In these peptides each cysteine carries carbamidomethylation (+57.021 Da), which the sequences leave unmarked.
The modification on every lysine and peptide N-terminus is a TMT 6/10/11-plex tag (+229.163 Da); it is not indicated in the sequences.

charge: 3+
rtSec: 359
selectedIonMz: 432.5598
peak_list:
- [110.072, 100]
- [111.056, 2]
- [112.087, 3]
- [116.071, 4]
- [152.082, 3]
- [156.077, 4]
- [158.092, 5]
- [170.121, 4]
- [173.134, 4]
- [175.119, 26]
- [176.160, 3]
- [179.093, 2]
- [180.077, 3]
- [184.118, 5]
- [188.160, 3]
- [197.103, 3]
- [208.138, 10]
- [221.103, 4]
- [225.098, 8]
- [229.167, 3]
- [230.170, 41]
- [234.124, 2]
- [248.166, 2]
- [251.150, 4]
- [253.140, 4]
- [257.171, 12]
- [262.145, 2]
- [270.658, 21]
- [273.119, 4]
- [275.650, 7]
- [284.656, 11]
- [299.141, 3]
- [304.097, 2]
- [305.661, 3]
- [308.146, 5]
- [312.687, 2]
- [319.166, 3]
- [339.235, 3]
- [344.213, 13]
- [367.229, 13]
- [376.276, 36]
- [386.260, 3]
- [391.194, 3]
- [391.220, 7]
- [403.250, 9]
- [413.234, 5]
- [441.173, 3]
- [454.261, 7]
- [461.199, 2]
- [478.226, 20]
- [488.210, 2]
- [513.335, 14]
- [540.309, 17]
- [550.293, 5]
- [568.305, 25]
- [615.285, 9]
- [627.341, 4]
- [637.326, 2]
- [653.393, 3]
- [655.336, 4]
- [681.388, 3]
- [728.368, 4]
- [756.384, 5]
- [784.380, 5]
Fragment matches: imm. H = 110.072 | intact tag = 230.170 | y1 = 175.119 | b3 = 568.305 | y4 = 478.226 | a3 = 540.309 | b1 = 344.213 | b3++ = 284.656 | y5 = 615.285 | a2 = 403.250 | int(SH) = 225.098 | b3-H2O++ = 275.650 | y1-NH3 = 158.092 | b2-H2O = 413.234 | b3-H2O = 550.293 | y5++ = 308.146 | int(HL) = 251.150 | y2-NH3 = 273.119 | y6 = 728.368 | int(SH-CO) = 197.103 | b4 = 681.388 | y3 = 391.194 | y5-H2O++ = 299.141 | int(HSTD) = 441.173 | a4 = 653.393 | imm. R-NH3 = 112.087 | y4-NH3 = 461.199
Peptide candidates:
- NSHLHSTDR [99%]
Modifications: only the fixed ones | Calculated mass: 1294.6581 Da | Error: -0.4 ppm | Share of listed intensity explained: 61% | Backbone bonds with an ion: 6 of 8 | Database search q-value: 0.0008 | Protein: Protein bicaudal C homolog 1 (BICC1, Q9H694) | Residues: 668-676 | Measured neutral mass: 1294.658 Da | Order taken from the database: S2-H3, T7-D8

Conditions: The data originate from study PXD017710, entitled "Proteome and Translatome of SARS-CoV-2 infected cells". The material is from Homo sapiens. enzyme=trypsin. Tandem mass spectra were obtained on Q Exactive HF by means of HCD fragmentation.